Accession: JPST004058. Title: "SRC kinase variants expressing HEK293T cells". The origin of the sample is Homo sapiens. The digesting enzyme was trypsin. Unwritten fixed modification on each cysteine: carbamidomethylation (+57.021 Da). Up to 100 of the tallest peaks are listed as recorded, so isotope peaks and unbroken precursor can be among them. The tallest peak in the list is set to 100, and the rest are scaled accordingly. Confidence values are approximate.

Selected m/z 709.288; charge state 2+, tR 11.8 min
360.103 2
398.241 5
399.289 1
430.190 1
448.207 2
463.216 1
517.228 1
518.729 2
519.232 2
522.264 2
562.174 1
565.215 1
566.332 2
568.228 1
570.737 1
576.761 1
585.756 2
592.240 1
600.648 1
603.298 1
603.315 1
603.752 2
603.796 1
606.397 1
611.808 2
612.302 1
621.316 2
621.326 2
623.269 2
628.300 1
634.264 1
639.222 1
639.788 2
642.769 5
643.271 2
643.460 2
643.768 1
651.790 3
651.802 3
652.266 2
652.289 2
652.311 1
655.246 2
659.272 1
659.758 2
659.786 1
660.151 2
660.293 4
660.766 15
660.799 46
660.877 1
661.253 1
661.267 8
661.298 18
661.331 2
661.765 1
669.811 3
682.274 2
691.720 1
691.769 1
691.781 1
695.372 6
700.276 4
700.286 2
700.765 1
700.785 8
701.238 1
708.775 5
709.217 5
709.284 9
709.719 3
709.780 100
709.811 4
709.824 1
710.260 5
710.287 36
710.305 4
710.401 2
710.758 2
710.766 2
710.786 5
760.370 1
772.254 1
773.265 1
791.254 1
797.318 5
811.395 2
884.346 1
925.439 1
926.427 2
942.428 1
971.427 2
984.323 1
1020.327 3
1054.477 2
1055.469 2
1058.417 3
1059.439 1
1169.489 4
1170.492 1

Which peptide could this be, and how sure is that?
KPATPAEDDEDDD
Probability correct: 99%

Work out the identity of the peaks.
1020.327 (y9), 398.241 (b4), 566.332 (b6), 695.372 (b7), 925.439 (b9), 463.216 (b9++), 1054.477 (b10), 1169.489 (b11), 642.769 (b12++), 518.729 (b10-H2O++), 634.264 (b12-NH3++), 700.276 (precursor-H2O++), 700.765 (precursor-NH3++), 709.284 (precursor++), 519.232 (b10-H2O++ M+1), 643.271 (b12++ M+1), 643.768 (b12++ M+2), 1170.492 (b11 M+1)

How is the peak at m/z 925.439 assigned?
The signal at m/z 925.439 is annotated b9: the first 9 residues (KPATPAEDD), charge 1+.

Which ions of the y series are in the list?
y9.

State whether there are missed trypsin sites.
None present.

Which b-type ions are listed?
b4, b6, b7, b9, b10, b11 and b12.